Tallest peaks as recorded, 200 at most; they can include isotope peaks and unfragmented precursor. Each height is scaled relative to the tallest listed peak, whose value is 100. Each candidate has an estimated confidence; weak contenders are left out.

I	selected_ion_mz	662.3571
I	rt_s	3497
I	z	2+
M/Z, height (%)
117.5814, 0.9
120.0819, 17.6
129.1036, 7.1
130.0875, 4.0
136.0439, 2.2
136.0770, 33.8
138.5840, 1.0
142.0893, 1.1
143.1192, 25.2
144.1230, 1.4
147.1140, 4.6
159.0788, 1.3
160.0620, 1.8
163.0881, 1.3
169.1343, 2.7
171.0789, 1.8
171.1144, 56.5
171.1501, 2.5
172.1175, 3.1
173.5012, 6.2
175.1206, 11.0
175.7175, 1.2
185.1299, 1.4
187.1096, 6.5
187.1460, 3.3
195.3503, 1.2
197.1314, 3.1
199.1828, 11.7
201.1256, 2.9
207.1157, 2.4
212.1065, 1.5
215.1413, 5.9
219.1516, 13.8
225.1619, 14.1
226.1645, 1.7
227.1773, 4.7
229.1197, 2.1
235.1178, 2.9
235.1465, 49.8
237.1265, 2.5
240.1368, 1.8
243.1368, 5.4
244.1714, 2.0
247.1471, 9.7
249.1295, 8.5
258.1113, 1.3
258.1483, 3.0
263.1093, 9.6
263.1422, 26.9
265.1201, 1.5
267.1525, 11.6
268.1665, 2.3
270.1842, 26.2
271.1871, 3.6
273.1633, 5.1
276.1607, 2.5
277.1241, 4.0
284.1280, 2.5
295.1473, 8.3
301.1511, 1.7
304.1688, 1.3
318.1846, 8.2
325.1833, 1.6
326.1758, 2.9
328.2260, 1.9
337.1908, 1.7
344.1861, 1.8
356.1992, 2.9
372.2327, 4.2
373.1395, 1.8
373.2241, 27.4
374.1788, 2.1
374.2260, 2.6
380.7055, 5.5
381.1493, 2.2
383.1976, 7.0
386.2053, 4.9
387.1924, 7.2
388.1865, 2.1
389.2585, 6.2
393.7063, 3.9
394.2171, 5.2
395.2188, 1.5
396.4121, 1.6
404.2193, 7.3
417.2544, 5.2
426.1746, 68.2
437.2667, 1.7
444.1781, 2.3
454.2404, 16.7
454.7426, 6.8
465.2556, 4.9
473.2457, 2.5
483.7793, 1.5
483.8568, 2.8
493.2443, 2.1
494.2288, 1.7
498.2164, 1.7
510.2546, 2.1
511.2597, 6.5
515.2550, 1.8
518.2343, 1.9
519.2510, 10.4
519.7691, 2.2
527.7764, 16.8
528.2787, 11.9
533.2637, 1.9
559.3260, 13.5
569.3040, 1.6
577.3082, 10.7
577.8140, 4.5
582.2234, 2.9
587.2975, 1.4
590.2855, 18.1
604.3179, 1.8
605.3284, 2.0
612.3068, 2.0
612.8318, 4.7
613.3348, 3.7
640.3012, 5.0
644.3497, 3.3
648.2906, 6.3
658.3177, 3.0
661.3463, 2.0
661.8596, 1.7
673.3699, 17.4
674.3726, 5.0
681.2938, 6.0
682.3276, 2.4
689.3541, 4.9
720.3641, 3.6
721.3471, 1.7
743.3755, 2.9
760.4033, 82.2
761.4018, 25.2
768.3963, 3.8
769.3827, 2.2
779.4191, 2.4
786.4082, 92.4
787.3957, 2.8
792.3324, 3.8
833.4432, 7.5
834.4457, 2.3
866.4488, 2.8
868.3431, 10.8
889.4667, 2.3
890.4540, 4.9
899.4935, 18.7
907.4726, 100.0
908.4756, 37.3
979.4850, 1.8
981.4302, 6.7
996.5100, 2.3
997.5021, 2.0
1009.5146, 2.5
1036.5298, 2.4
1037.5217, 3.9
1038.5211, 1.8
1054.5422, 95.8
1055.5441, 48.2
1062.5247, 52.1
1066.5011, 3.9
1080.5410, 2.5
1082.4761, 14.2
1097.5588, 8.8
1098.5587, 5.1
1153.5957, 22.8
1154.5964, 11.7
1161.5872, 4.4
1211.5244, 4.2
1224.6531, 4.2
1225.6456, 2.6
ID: VAVFFSNK[+58.0055]PTR, 75% / none of these, 25%
Assigned peaks: {"120.0819": "imm(F)", "143.1192": "a2", "144.1230": "a2 M+1", "171.1144": "b2", "172.1175": "b2 M+1", "175.1206": "y1", "219.1516": "int. VF-28", "247.1471": "int. VF", "267.1525": "int. FF-28", "270.1842": "b3", "271.1871": "b3 M+1", "295.1473": "int. FF", "318.1846": "int. AVF", "337.1908": "y5^2", "356.1992": "y3-17", "373.2241": "y3", "374.2260": "y3 M+1", "380.7055": "y6^2", "388.1865": "int. SNK[+58.0055]", "389.2585": "a4", "394.2171": "int. VFF", "395.2188": "int. VFF M+1", "417.2544": "b4", "454.2404": "y7^2", "454.7426": "y7^2 M+1", "465.2556": "int. AVFF", "527.7764": "y8^2", "528.2787": "y8^2 M+1", "559.3260": "y4", "577.3082": "y9^2", "577.8140": "y9^2 M+1", "604.3179": "y10-17^2", "612.8318": "y10^2", "613.3348": "y10^2 M+1", "673.3699": "y5", "674.3726": "y5 M+1", "743.3755": "y6-17", "760.4033": "y6", "761.4018": "y6 M+1", "889.4667": "y7-18", "890.4540": "y7-17", "907.4726": "y7", "908.4756": "y7 M+1", "1036.5298": "y8-18", "1037.5217": "y8-17", "1038.5211": "y8-17 M+1", "1054.5422": "y8", "1055.5441": "y8 M+1", "1224.6531": "y10", "1225.6456": "y10 M+1"}

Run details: The specimen is from Sus scrofa. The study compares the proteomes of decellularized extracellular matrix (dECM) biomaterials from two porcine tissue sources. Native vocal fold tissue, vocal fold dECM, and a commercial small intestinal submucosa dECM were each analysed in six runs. Sample details: material: small intestinal submucosa; treatment: decellularized (commercial). Proteins were cut into peptides with trypsin. MS/MS acquired on Orbitrap Fusion.